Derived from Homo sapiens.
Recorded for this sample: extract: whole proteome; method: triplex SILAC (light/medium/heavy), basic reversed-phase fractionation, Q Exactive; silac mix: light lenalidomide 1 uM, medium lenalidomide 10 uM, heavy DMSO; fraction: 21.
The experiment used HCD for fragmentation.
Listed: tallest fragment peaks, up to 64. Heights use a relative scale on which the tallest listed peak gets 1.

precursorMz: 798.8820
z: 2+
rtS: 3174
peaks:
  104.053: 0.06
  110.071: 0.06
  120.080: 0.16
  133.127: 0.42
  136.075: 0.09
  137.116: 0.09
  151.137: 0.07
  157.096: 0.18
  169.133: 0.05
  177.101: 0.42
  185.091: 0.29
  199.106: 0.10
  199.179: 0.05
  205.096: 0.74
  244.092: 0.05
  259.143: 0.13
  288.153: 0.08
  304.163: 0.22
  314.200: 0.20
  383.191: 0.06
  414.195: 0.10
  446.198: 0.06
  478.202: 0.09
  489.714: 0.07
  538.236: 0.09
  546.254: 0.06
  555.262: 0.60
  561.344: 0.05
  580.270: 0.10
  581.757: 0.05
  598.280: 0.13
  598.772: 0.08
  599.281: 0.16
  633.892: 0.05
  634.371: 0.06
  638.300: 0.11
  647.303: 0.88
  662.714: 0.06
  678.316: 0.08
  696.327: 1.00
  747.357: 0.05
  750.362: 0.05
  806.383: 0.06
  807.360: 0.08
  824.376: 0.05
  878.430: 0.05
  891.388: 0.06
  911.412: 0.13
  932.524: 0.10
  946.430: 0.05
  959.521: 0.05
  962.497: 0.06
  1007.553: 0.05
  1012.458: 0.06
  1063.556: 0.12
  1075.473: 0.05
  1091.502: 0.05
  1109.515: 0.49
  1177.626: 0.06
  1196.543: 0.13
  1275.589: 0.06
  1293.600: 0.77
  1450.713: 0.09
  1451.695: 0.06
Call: GFVPSPTSQPGGHESL - confident, 99%
Theoretical neutral mass: 1595.7580 Da
Precursor mass error: -5.3 ppm
Share of listed intensity explained: 72%
Bond coverage: 8 of 15
Source protein: Valine--tRNA ligase (VARS1, P26640)
Location: 967-982
Neutral mass: 1595.749 Da
Annotated peaks: {"696.327": "y7", "647.303": "y13 2+", "1293.600": "y13", "205.096": "b2", "555.262": "y11 2+", "1109.515": "y11", "177.101": "a2", "185.091": "internal-PS", "304.163": "b3", "157.096": "internal-PS-CO", "120.080": "imm. F", "599.281": "y6", "598.280": "internal-PSPTSQ", "911.412": "y9", "1196.543": "y12", "638.300": "y13-H2O 2+", "414.195": "internal-PTSQ", "199.106": "internal-PT", "478.202": "internal-PGGHE", "807.360": "y8-NH3", "598.772": "y12 2+", "678.316": "y7-H2O", "1275.589": "y13-H2O", "110.071": "imm. H", "546.254": "y11-H2O 2+", "383.191": "internal-PSPT", "1012.458": "y10", "1091.502": "y11-H2O"}